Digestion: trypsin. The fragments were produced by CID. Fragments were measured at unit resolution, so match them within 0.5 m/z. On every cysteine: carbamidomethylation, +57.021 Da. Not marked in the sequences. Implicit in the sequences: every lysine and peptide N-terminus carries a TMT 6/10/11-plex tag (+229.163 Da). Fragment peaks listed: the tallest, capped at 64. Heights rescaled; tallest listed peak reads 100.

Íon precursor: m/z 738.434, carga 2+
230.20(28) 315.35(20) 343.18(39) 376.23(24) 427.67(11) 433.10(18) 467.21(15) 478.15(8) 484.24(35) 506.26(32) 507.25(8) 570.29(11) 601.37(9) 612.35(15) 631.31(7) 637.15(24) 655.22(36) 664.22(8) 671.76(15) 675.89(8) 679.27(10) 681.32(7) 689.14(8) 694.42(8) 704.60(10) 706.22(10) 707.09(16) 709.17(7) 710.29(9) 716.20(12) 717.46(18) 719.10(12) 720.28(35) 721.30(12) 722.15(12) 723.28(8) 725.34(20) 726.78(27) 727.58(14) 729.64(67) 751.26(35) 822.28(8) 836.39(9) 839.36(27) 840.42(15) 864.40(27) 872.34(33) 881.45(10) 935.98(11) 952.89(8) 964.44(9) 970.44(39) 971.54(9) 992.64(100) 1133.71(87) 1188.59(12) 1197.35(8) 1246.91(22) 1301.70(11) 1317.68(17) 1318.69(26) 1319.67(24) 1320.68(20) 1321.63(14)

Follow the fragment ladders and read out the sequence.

Precursor at m/z 738.434 and 2+, hence neutral mass 1474.853 Da.

y series, read from the C-terminus, starting from water plus a proton (19.018):
y(n) 484.24: +465.22 = unidentified residues
y(n) 612.35: +128.11 = Q
y(n) 725.34: +112.99 = L/I
y(n) 839.36: +114.02 = N
y(n) 970.44: +131.08 = M
y(n) 1133.71: +163.27 = Y
Interval from the last y ion to the full peptide (MH+): 342.15 = L/I with the terminal +229.16

Beginning at a proton (1.007), read the b ions from the N-terminus:
b1 343.18: +342.17 = L/I with the terminal +229.16
b2 506.26: +163.08 = Y
b3 637.15: +130.89 = M
b4 751.26: +114.11 = N
b5 864.40: +113.14 = L/I
b6 992.64: +128.24 = Q
b8 1188.59: +195.95 = tentatively P + V, order unknown
b9 1301.70: +113.11 = L/I
MH+ minus water minus the last b ion: 156.15 = R

What the steps support is LYMNLQ{195.95}LR; they leave the rest open. Any L could be I.

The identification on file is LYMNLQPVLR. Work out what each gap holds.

PV weighs 196.121, for the gap of 195.95.
Total: 1474.853 Da calculated, 1474.853 Da from the precursor.

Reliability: 99%
Peak annotations: 484.24 y4, 612.35 y5, 725.34 y6, 839.36 y7, 970.44 y8, 1133.71 y9, 343.18 b1, 506.26 b2, 637.15 b3, 751.26 b4, 864.40 b5, 992.64 b6, 1188.59 b8, 1301.70 b9, 467.21 y4-17, 822.28 y7-17, 478.15 a2, 836.39 a5, 964.44 a6, 729.64 p-18^2+, 507.25 b2 13C, 840.42 y7 13C, 971.54 y8 13C